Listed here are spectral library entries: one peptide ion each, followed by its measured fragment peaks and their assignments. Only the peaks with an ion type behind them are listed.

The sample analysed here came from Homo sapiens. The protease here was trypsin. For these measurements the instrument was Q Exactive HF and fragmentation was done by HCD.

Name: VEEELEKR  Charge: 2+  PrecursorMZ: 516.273
158.093 (int. 13) "y(1)-NH3"
175.119 (int. 66) "y(1)"
201.123 (int. 71) "a(2)"
229.119 (int. 50) "b(2)"
241.081 (int. 10) "internal EE-H2O"
258.143 (int. 12) "internal EK"
259.093 (int. 15) "internal EE"
303.215 (int. 55) "y(2)"
432.256 (int. 26) "y(3)"
457.731 (int. 26) "y(7)-H2O++"
466.738 (int. 13) "y(7)++"
545.340 (int. 31) "y(4)"
674.386 (int. 37) "y(5)"
785.412 (int. 18) "y(6)-H2O"
803.429 (int. 100) "y(6)"
932.470 (int. 55) "y(7)"
P(correct): 0.99

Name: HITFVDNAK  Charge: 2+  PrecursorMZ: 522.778
147.113 (int. 20) "y(1)"
200.139 (int. 2) "y(2)-H2O"
201.123 (int. 3) "y(2)-NH3"
218.150 (int. 11) "y(2)"
219.150 (int. 3) "internal FV-CO"
221.128 (int. 10) "internal TF-CO"
223.155 (int. 100) "a(2)"
230.077 (int. 5) "internal DN"
247.145 (int. 3) "internal FV"
249.122 (int. 14) "internal TF"
251.150 (int. 42) "b(2)"
301.115 (int. 4) "internal DNA"
315.166 (int. 6) "y(3)-NH3"
329.145 (int. 5) "internal VDN"
332.192 (int. 15) "y(3)"
348.191 (int. 4) "internal TFV"
352.198 (int. 4) "b(3)"
362.168 (int. 2) "internal FVD"
400.181 (int. 2) "internal VDNA"
430.193 (int. 9) "y(4)-NH3"
447.219 (int. 13) "y(4)"
463.219 (int. 4) "internal TFVD"
481.253 (int. 3) "b(4)-H2O"
499.267 (int. 5) "b(4)"
546.287 (int. 11) "y(5)"
598.337 (int. 4) "b(5)"
693.354 (int. 4) "y(6)"
713.362 (int. 9) "b(6)"
777.374 (int. 4) "y(7)-NH3"
794.403 (int. 25) "y(7)"
827.407 (int. 2) "b(7)"
907.485 (int. 6) "y(8)"
P(correct): 0.99